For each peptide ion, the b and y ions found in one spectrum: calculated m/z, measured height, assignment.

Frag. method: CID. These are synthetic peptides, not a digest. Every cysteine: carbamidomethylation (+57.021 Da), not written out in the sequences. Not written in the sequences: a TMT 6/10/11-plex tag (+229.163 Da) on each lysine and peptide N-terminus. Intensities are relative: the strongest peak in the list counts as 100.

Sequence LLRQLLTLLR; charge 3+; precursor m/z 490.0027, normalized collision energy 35
175.119 31 y1
288.203 5 y2
306.723 81 b3^2
308.213 8 y5^2
343.254 16 b1
370.753 16 b4^2
401.287 17 y3
427.295 8 b5^2
428.784 8 y7^2
456.338 30 b2
483.837 61 b6^2
502.335 63 y4
506.835 4 y8^2
534.361 73 b7^2
563.377 16 y9^2
590.903 100 b8^2
612.439 7 b3
615.419 51 y5
647.445 82 b9^2
728.503 22 y6
740.498 1 b4
856.561 28 y7
1067.714 4 b7
1180.798 5 b8

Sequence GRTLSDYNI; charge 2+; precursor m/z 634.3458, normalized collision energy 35
372.732 2 b5^2
430.245 100 b6^2
511.777 5 b7^2
568.799 65 b8^2
611.267 2 y5
859.484 4 b6
1022.547 3 b7
1136.590 1 b8

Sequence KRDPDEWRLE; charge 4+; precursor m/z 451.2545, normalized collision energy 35
248.515 6 b2^3
286.857 66 b3^3
294.218 2 b1^2
357.550 100 b5^3
372.268 1 b2^2
400.564 9 b6^3
417.246 2 y3
429.782 9 b3^2
462.591 2 b7^3
472.727 2 y7^2
514.624 2 b8^3
535.822 1 b5^2
552.319 1 b9^3
603.325 9 y4
732.367 19 y5
944.447 10 y7